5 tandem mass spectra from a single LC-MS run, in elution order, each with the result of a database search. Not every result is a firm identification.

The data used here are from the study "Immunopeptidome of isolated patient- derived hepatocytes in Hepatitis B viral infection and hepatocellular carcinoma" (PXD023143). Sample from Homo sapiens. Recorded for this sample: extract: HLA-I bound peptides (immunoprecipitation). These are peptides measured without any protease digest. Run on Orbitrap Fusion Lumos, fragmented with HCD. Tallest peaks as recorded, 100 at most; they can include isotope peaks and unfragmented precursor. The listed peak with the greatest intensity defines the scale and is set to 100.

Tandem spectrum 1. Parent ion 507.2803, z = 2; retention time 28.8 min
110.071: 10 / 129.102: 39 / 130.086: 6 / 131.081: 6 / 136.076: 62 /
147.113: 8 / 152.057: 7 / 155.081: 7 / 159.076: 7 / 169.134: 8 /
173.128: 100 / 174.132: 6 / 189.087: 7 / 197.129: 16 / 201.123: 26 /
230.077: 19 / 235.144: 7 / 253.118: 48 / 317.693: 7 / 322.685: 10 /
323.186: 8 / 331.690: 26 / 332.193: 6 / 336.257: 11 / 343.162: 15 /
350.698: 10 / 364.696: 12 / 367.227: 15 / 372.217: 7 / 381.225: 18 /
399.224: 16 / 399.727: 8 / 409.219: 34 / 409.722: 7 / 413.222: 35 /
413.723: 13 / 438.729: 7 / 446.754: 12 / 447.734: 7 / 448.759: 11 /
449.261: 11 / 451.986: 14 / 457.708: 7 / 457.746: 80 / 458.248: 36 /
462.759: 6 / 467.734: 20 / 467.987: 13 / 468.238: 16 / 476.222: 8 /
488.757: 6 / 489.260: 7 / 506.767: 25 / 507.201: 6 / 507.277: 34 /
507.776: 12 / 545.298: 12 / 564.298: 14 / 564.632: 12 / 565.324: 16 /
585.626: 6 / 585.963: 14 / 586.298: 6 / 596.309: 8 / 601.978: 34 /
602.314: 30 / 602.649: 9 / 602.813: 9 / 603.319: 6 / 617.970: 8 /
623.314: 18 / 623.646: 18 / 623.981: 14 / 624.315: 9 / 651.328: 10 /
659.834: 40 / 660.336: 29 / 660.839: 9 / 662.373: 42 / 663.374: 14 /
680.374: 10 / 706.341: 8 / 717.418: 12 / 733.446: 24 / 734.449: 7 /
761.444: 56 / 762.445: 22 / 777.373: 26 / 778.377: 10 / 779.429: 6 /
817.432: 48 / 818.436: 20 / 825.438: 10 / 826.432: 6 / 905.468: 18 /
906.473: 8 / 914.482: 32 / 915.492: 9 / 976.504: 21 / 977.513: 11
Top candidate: VPHRATVYA (near certain, 99%)
Elemental formula: C46H72N14O12; Species: Homo sapiens
Fragment ions: y(2) = 253.118, y(6) = 680.374, y(7) = 817.432, y(7) 2+ = 409.219, y(8) = 914.482, y(8) 2+ = 457.746, b(2) = 197.129, b(6) = 662.373, b(6) 2+ = 331.690, b(7) = 761.444, b(7) 2+ = 381.225, b(8) 2+ = 462.759, b(6)-H2O 2+ = 322.685, b(7)-H2O 2+ = 372.217, a(2) = 169.134, a(7) = 733.446, p 2+ = 507.277, H immonium = 110.071, Y immonium = 136.076, b(6)-H2O 2+ isotope = 323.186, b(6) 2+ isotope = 332.193, y(7) 2+ isotope = 409.722, y(8) 2+ isotope = 458.248, p 2+ isotope = 507.776, b(6) isotope = 663.374, a(7) isotope = 734.449, b(7) isotope = 762.445, y(7) isotope = 818.436, y(8) isotope = 915.492

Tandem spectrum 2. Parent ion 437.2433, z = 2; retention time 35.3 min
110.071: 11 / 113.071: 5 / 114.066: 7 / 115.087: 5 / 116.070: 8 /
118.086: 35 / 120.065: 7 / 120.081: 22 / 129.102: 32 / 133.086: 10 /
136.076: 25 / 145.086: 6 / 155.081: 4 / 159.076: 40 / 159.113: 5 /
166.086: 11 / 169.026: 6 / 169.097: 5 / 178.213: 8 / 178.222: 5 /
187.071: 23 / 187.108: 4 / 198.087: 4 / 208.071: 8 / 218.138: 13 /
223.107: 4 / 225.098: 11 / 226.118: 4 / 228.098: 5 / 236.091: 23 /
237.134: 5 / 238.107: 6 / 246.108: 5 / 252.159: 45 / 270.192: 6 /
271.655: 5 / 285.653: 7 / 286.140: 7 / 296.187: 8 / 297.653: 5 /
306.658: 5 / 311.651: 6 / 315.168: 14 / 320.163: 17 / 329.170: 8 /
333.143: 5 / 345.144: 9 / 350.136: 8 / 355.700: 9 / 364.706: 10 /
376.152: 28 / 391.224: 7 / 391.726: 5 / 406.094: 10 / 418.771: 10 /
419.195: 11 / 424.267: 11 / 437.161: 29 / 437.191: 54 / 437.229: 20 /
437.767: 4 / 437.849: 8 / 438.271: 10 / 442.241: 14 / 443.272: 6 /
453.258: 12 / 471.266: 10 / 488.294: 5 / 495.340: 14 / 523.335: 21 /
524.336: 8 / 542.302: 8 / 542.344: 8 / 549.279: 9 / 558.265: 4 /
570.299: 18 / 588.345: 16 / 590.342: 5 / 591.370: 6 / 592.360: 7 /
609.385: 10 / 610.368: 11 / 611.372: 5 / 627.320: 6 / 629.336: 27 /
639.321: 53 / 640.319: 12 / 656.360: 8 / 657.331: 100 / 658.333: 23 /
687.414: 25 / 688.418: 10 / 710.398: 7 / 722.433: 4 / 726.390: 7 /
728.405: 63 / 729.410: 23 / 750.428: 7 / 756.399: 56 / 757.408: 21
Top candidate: DAVRQSVV (near certain, 99%)
Elemental formula: C36H64N12O13; Species: Homo sapiens
Fragment ions: y(1) = 118.086, y(5) = 588.345, y(6) = 687.414, b(2) = 187.071, b(3) = 286.140, b(4) = 442.241, b(5) = 570.299, b(5) 2+ = 285.653, b(6) = 657.331, b(6) 2+ = 329.170, b(7) = 756.399, b(6)-H2O = 639.321, b(6)-H2O 2+ = 320.163, a(2) = 159.076, a(5) = 542.302, a(6) = 629.336, a(7) = 728.405, internal QSV = 315.168, internal VRQS = 471.266, b(6)-H2O isotope = 640.319, b(6) isotope = 658.333, y(6) isotope = 688.418, a(7) isotope = 729.410, b(7) isotope = 757.408

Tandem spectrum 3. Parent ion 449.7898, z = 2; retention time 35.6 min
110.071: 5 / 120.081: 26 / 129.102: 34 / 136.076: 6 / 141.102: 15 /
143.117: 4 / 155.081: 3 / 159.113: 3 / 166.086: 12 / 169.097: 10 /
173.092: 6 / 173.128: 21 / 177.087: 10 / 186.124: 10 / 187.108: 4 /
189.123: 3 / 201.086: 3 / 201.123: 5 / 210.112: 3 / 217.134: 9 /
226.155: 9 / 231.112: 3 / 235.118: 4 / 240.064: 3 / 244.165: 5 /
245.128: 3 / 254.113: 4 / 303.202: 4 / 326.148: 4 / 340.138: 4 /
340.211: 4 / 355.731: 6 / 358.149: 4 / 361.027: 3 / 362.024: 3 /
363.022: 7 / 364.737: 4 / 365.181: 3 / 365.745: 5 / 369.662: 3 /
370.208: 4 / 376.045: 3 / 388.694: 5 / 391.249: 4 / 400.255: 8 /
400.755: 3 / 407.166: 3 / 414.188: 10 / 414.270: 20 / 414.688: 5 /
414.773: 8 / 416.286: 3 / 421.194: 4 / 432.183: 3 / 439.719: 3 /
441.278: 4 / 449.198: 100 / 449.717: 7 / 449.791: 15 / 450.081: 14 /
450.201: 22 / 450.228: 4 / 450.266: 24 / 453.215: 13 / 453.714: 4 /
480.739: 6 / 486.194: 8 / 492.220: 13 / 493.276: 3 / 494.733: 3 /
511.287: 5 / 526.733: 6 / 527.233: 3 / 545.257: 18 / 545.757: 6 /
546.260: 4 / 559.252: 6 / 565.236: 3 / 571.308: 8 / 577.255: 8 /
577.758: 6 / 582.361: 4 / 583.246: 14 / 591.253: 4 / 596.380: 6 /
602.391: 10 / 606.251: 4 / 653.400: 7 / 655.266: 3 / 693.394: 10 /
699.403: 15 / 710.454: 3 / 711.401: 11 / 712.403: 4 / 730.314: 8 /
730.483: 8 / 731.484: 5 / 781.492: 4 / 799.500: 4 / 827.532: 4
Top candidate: APKSVLGKV (near certain, 99%)
Elemental formula: C41H75N11O11; Species: Homo sapiens
Fragment ions: y(3) = 303.202, y(4) = 416.286, y(6) = 602.391, y(7) = 730.483, y(7) 2+ = 365.745, y(8) = 827.532, y(8) 2+ = 414.270, b(2) = 169.097, b(6) = 596.380, b(7) = 653.400, b(8) = 781.492, b(8) 2+ = 391.249, a(2) = 141.102, p-NH3 2+ = 441.278, p 2+ = 449.791, y(8) 2+ isotope = 414.773, y(7) isotope = 731.484

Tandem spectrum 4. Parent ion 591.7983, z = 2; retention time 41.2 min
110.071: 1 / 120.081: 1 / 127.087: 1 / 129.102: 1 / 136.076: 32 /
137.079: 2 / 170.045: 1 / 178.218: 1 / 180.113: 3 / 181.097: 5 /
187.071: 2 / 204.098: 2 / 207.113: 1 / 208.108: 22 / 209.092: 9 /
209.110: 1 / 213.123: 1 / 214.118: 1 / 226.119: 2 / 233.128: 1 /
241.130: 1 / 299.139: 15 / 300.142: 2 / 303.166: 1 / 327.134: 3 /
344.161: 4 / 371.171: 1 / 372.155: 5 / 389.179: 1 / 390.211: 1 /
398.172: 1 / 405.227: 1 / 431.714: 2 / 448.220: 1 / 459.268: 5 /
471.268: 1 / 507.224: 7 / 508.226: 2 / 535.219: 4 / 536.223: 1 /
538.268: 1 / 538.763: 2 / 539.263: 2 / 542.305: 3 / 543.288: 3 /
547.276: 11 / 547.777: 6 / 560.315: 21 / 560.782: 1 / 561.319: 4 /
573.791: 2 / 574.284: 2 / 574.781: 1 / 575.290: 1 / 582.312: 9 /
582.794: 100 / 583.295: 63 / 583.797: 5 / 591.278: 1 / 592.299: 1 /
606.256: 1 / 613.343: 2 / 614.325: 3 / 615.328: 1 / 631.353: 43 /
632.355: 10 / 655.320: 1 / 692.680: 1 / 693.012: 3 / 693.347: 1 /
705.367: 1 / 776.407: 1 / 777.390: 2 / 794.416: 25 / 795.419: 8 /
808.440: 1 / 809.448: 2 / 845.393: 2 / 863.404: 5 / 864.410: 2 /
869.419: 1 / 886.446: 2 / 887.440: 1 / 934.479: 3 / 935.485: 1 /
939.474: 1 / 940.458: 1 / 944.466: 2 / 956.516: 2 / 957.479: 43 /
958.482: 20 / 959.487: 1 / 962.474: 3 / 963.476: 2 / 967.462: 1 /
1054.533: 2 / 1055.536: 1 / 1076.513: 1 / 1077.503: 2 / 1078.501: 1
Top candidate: QPYYATRVNA (near certain, 99%)
Elemental formula: C53H79N15O16; Species: Homo sapiens
Fragment ions: y(2) = 204.098, y(3) = 303.166, y(4) = 459.268, y(5) = 560.315, y(6) = 631.353, y(7) = 794.416, y(8) = 957.479, y(9) = 1054.533, b(2) = 226.119, b(3) = 389.179, b(9) 2+ = 547.276, y(2)-NH3 = 187.071, y(5)-H2O = 542.305, y(5)-NH3 = 543.288, y(6)-H2O = 613.343, y(6)-NH3 = 614.325, y(7)-H2O = 776.407, y(7)-NH3 = 777.390, y(8)-H2O = 939.474, y(8)-NH3 = 940.458, b(2)-H2O = 208.108, b(2)-NH3 = 209.092, b(3)-H2O = 371.171, b(3)-NH3 = 372.155, b(4)-NH3 = 535.219, b(5)-NH3 = 606.256, b(7)-NH3 = 863.404, b(7)-H2O 2+ = 431.714, b(8)-NH3 = 962.474, b(9)-NH3 = 1076.513, b(9)-H2O 2+ = 538.268, b(9)-NH3 2+ = 538.763, p-H2O 2+ = 582.794, internal VN = 214.118, internal YY-CO = 299.139, internal YY = 327.134, internal YYA = 398.172, internal TRVN = 471.268, Y immonium = 136.076, Y immonium isotope = 137.079, b(2)-H2O isotope = 209.110, internal YY-CO isotope = 300.142, b(4)-NH3 isotope = 536.223, b(9)-NH3 2+ isotope = 539.263, b(9) 2+ isotope = 547.777, y(5) isotope = 561.319, p-H2O 2+ isotope = 583.295, p-H2O 2+ 2nd isotope = 583.797, y(6)-NH3 isotope = 615.328, y(6) isotope = 632.355, y(7) isotope = 795.419, b(7)-NH3 isotope = 864.410, y(8) isotope = 958.482, y(8) 2nd isotope = 959.487, b(8)-NH3 isotope = 963.476, y(9) isotope = 1055.536

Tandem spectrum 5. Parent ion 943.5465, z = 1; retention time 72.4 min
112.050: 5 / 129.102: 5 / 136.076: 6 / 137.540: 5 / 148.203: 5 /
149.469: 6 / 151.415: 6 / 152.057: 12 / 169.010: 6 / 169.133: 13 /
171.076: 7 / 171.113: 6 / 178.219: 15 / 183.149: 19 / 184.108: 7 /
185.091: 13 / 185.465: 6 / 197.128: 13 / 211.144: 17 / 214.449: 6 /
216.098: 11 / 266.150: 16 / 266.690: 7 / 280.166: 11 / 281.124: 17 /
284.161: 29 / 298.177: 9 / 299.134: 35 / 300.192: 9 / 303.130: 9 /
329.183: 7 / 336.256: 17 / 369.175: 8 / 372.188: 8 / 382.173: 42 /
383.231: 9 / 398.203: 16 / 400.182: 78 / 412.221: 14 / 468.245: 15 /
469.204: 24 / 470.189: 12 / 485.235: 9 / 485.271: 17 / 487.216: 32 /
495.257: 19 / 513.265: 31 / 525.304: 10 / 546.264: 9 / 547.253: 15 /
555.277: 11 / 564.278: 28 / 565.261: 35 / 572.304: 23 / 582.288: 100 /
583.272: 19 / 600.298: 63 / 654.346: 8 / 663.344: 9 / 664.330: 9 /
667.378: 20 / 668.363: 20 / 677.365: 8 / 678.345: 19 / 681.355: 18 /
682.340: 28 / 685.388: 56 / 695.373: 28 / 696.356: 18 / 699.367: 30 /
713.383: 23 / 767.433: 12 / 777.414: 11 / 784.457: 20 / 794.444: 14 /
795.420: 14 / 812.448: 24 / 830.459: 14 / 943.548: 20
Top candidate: LPSNTSLVI (likely, 70%); else VGQDSIVLL (long shot, 25%)
More than one peptide fits the precursor and some of the fragments.
Fragment ions for the leading candidate: y(8) = 830.459, b(2) = 211.144, b(3) = 298.177, b(4) = 412.221, b(5) = 513.265, b(6) = 600.298, b(7) = 713.383, b(8) = 812.448, b(5)-H2O = 495.257, b(6)-H2O = 582.288, b(6)-NH3 = 583.272, b(7)-H2O = 695.373, b(7)-NH3 = 696.356, b(8)-H2O = 794.444, b(8)-NH3 = 795.420, a(2) = 183.149, a(5) = 485.271, a(6) = 572.304, a(7) = 685.388, a(8) = 784.457, p = 943.548, internal PSN-H2O = 281.124, internal PSN = 299.134, internal SLV = 300.192, internal SNT = 303.130, internal PSNT = 400.182, internal PSNTS = 487.216